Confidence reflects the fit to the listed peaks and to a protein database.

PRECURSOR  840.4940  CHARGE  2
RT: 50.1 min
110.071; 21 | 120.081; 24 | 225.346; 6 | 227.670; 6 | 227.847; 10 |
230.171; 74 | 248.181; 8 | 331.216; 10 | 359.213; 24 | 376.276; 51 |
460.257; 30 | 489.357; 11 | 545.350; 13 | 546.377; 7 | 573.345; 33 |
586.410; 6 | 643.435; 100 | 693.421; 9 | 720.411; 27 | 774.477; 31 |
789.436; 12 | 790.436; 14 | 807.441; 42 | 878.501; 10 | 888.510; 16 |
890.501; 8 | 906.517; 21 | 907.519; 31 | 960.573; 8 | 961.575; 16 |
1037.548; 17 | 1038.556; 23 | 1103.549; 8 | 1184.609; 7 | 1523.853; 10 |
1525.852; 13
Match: (tmt)-ETLFSVMPGLK(tmt)
Match probability: 99%
Precursor mass error: +0.1 ppm | Intensity explained: 73% | Backbone bonds with an ion: 10 of 10 | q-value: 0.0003 | Source protein: Inter-alpha-trypsin inhibitor heavy chain H4 (ITIH4, Q14624) | Stretches of unproven order: none
Annotation: y(1) 376.276; y(2) 489.357; y(3) 546.377; y(4) 643.435; y(5) 774.477; y(7) 960.573; b(1) 359.213; b(2) 460.257; b(3) 573.345; b(4) 720.411; b(5) 807.441; b(6) 906.517; b(7) 1037.548; b(5)-H2O 789.436; b(6)-H2O 888.510; a(1) 331.216; a(3) 545.350; imm. F 120.081; cleaved tag 230.171

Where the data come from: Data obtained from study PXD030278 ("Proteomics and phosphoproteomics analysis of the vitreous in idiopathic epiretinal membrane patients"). Species of origin: Homo sapiens. The sample: material: vitreous humor. enzyme=trypsin. Precursors were fragmented using HCD; instrument: Orbitrap Exploris 480.